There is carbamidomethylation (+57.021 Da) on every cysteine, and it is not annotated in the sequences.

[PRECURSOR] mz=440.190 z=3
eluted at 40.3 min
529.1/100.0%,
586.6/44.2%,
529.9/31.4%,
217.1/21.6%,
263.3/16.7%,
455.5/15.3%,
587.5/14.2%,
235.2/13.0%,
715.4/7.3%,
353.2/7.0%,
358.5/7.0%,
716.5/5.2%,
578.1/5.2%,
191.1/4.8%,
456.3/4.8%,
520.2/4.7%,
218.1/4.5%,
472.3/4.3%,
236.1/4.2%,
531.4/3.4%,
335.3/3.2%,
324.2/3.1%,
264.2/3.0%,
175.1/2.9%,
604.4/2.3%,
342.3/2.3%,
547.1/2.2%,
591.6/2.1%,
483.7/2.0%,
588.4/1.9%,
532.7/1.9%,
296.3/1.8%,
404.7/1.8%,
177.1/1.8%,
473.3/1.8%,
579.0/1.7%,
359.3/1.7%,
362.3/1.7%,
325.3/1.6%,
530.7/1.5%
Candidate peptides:
  FDFGHWGHCR - 0.99
Theoretical neutral mass: 1317.5462 Da; Matched intensity: 60%
Peak identities:
y8 2+ 529.1
y9 2+ 586.6
b2 263.3
y7 2+ 455.5
a2 235.2
y5 715.4
y5 2+ 358.5
y3 472.3
y2 335.3
y1 175.1
b5 604.4
y3 13C 473.3

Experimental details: In terms of species, the sample is from Sus scrofa domesticus. Protease for the digest: trypsin. These are CID spectra acquired on LTQ Orbitrap Velos. Fragment m/z values are accurate only to about 0.5.